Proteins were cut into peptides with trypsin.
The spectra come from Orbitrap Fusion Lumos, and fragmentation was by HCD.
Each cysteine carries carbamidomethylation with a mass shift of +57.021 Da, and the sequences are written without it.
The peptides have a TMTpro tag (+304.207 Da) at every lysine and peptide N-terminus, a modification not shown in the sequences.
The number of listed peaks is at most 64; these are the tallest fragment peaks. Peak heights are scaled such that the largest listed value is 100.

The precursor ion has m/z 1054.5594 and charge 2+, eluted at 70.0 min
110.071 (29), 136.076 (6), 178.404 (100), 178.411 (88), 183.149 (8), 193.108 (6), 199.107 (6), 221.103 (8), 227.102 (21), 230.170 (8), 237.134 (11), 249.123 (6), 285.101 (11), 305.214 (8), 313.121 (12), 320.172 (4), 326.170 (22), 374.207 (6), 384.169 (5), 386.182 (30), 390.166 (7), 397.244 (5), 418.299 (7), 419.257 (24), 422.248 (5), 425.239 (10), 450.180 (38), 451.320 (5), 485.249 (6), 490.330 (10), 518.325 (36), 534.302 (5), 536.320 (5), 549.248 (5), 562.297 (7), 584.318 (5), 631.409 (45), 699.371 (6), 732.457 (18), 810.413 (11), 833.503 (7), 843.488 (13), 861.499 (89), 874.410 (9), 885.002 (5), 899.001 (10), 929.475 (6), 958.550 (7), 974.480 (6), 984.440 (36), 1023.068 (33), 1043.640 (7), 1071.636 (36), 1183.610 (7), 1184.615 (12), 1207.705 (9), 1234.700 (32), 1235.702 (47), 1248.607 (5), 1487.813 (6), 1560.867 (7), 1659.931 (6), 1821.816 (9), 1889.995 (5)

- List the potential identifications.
  NVITEPIYPEVVHM(+15.99)F - 0.99

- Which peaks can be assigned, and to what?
  110.071 Imm-H, 136.076 Imm-Y, 249.123 y2-CH4SO, 305.214 intact tag, 313.121 y2, 326.170 internal-PEV, 374.207 internal-PIY, 384.169 internal-VHM(+15.99), 386.182 y3-CH4SO, 390.166 internal-YPE, 419.257 b1, 425.239 internal-PEVV, 450.180 y3, 485.249 y4-CH4SO, 490.330 a2, 518.325 b2, 549.248 y4, 562.297 internal-PEVVH, 584.318 y5-CH4SO, 631.409 b3, 699.371 internal-PIYPEV, 732.457 b4, 810.413 y7-CH4SO, 833.503 a5, 843.488 b5-H2O, 861.499 b5, 874.410 y7, 958.550 b6, 1043.640 a7, 1071.636 b7, 1183.610 y10-CH4SO, 1234.700 b8, 1235.702 b8 M+1

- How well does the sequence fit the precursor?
  The error is +2.7 ppm relative to the theoretical m/z of 1054.5565.

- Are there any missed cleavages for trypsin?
  None were missed.

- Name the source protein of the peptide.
  Serine/threonine-protein phosphatase 2A 56 kDa regulatory subunit gamma isoform (PPP2R5C, Q13362), residues 85 to 99.

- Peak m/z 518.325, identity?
  Ion b2 is the peak at m/z 518.325: the first 2 residues (NV), charge 1+.